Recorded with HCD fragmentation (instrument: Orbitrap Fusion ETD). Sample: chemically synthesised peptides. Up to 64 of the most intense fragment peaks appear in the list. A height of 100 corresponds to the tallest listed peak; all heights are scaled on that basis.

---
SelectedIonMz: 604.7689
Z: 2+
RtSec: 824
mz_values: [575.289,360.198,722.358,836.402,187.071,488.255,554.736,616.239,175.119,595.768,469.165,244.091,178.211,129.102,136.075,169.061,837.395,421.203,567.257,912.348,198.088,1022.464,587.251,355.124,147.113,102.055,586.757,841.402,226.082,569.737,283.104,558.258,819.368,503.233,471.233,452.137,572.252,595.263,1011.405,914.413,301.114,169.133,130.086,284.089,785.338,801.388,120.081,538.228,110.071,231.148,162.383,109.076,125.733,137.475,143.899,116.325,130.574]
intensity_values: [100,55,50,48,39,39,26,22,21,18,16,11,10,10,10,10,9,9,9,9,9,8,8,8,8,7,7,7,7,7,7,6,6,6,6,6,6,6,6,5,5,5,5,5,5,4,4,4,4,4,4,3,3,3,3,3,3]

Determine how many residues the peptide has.
11 residues in total.

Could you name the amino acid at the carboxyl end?
Arginine (R)

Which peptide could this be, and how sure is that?
EGGENFSQGQR (near certain)

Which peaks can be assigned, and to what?
102.06 (a1), 120.08 (F immonium), 169.06 (b2-H2O), 175.12 (y1), 187.07 (b2), 226.08 (b3-H2O), 244.09 (b3), 283.10 (int GEN-H2O), 301.11 (int GEN), 355.12 (b4-H2O), 360.20 (y3), 469.17 (b5-H2O), 471.23 (y4-NH3), 488.26 (y4), 558.26 (y5-NH3), 575.29 (y5), 595.77 (precursor-H2O^2+), 616.24 (b6-H2O), 722.36 (y6), 819.37 (y7-NH3), 836.40 (y7), 837.40 (y7 iso1), 1022.46 (y9)

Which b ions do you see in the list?
b2 and b3.